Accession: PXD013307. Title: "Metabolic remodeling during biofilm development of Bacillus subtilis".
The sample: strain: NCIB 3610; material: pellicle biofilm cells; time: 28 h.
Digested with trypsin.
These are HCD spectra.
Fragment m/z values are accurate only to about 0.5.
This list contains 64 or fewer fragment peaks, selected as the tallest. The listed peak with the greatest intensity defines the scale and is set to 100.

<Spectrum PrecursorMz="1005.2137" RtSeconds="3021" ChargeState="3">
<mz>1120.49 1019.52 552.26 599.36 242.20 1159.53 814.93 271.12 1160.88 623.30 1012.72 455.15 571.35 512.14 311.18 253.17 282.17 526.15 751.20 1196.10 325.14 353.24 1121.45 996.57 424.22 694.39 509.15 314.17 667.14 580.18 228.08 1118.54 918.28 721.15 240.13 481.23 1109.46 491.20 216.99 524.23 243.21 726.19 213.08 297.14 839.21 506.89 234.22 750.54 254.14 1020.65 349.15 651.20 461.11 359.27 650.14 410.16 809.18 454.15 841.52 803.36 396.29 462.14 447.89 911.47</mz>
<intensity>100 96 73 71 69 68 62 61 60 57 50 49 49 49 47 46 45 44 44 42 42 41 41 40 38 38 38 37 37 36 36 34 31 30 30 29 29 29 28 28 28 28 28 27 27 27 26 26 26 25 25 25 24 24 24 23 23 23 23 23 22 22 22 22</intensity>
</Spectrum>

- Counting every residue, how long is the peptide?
  Number of residues: 29.

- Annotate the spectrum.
  359.27 y3 +LAR, 651.20 y5 +YE, 1019.52 y9, 1120.49 y10 +T, 814.93 y15^2+, 1160.88 y21^2+, 1196.10 y22^2+ +A, 271.12 b3 +KAA, 552.26 b6 +PAL, 623.30 b7 +A, 694.39 b8 +A, 911.47 b10 +GC[Carbamidomethyl], 506.89 b11^2+ +T, 1159.53 b12 +F, 580.18 b12^2+, 841.52 b17^2+, 228.08 y2-18, 1020.65 y9 iso1, 1121.45 y10 iso1

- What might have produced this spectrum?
  - KAAPALAAGC[Carbamidomethyl]TFIIKPAPDTPLSAYELAR (prob. 99%)

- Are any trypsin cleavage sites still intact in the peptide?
  The chain stayed uncut after K1, which makes 1.

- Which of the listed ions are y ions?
  y3, y5, y9, y10, y15, y21 and y22.

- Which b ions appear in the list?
  b3, b6, b7, b8, b10, b11, b12 and b17.